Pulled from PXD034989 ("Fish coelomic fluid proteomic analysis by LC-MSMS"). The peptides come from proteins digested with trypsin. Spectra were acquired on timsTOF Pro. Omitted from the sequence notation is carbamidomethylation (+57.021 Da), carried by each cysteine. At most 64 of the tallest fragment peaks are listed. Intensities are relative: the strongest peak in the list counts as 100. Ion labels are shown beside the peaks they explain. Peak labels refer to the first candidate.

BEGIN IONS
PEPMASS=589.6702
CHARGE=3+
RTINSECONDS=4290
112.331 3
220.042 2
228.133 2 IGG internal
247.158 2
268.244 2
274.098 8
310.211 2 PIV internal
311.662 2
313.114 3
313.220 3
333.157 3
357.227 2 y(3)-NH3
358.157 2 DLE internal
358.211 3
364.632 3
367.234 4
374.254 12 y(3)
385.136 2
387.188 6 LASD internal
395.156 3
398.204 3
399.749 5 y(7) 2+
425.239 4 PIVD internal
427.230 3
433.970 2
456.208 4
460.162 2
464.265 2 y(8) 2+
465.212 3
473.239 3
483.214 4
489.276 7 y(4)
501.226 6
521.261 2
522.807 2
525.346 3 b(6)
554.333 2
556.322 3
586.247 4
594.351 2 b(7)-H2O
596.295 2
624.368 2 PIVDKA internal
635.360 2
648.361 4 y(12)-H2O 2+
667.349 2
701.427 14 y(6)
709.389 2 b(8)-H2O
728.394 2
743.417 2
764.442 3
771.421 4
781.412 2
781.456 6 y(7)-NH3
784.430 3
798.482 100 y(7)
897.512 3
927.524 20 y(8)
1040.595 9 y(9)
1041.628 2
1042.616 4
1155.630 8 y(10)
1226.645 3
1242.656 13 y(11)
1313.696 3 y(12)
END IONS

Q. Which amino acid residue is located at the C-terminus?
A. Arginine (R)

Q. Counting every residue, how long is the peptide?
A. The peptide is 17 residues long.

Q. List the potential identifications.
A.
  IIGGLASDLEPIVDKAR | 0.99

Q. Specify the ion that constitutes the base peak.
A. Identity of m/z 798.482: y(7) - the last 7 residues (PIVDKAR), charge 1+.

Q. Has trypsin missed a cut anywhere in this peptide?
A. Yes, 1; the enzyme did not cut after K15.